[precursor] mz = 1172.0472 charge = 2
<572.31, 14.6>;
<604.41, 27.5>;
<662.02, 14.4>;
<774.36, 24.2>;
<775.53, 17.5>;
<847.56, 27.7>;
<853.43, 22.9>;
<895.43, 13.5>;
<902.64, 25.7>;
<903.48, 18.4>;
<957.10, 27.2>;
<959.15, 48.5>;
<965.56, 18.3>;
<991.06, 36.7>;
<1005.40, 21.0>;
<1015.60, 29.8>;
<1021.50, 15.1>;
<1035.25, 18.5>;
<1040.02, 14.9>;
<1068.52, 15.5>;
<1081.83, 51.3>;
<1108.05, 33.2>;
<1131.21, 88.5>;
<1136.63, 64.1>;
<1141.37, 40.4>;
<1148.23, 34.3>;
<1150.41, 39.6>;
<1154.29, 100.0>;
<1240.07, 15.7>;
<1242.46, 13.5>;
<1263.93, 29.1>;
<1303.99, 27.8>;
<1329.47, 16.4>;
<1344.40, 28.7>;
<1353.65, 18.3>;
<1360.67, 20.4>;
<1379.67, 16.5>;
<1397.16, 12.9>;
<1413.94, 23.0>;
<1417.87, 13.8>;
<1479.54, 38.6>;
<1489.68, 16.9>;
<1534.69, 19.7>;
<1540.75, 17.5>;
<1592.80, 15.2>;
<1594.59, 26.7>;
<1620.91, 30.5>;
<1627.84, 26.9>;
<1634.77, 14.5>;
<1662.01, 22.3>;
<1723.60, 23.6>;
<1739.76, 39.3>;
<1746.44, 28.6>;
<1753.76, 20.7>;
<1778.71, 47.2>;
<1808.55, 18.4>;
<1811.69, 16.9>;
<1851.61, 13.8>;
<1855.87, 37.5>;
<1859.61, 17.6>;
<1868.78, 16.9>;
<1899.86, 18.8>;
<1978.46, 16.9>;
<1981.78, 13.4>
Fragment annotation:
y5 604.41
y7 774.36
y8 902.64
y8 isotope 903.48
b8 965.56
y9 1015.60
y11 1263.93
y12-H2O 1360.67
y13 1479.54
y14 1592.80
y15 or b15 1739.76
b16 1868.78
First choice: C[Carbamidomethyl]IESNM[Oxidation]LTDM[Oxidation]TLQGIEQISK
P(correct): 0.99
PTMs: carbamidomethylation on C1, oxidation on M6 and oxidation on M10; Theoretical neutral mass: 2342.0804 Da; Mass error: -0.2 ppm; Matched intensity: 18%; Cleavages seen: 9 of 19; Source protein: DNA-directed RNA polymerase II subunit RPB1 (POLR2A, P24928); Position in protein: 1287-1306; Organism: Homo sapiens; Precursor neutral mass: 2342.080 Da; Residues whose order the peaks leave open: C1-M6, M10-T11, G14-I15, Q17-K20

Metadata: Sample organism: Homo sapiens. The digest was prepared with trypsin. Fragment m/z values are accurate only to about 0.5.